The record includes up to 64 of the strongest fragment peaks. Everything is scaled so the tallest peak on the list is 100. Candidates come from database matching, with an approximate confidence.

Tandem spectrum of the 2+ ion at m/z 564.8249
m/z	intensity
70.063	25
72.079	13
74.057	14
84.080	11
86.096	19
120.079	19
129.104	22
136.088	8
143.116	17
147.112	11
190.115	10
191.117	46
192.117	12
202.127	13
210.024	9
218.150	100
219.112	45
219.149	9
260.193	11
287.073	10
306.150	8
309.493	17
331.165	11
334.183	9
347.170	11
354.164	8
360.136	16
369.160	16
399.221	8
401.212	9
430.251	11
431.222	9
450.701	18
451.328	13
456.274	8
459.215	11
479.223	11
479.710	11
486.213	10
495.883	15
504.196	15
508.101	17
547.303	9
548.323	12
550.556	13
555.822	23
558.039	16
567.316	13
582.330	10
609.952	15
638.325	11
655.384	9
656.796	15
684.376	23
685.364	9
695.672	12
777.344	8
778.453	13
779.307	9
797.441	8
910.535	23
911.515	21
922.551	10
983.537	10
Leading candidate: AFLLHTIDAK
Assignment confidence: 99%
Modifications: none; Elemental formula: C53H85N13O14; Monoisotopic mass: 1127.6339 Da; Matched intensity: 41%; From protein: ABC transporter substrate-binding protein (tppA, I3R0K5); Location: 212-221; Residues whose order the peaks leave open: A1-F2, T6-D8
Fragment ions: {"immonium K-NH3": 84.080, "immonium L/I": 86.096, "immonium F": 120.079, "y1-H2O": 129.104, "y1": 147.112, "a2": 191.117, "y2": 218.150, "b2": 219.112, "y5": 547.303, "precursor-H2O 2+": 555.822, "b5": 582.330, "y6": 684.376, "b7-H2O": 778.453, "y7": 797.441, "y8": 910.535, "b8": 911.515}

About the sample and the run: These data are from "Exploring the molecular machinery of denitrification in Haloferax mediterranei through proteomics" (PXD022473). The material is from Haloferax mediterranei ATCC 33500. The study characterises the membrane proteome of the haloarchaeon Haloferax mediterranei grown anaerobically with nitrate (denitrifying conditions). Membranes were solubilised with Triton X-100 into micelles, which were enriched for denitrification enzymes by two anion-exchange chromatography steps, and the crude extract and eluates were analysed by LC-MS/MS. The sample: strain: R-4 (ATCC 33500); material: membrane fraction (detergent micelles); genotype: wild type; treatment: anaerobic with 50 mM nitrate (denitrifying); time: 6 days anaerobic incubation; medium: 20% salt water with 0.5% yeast extract; extract: Triton X-100 solubilised membrane proteins; method: reversed-phase peptide LC, positive ESI QTOF, Auto MS/MS. The protein sample was treated with trypsin for digestion. Fragmented using CID.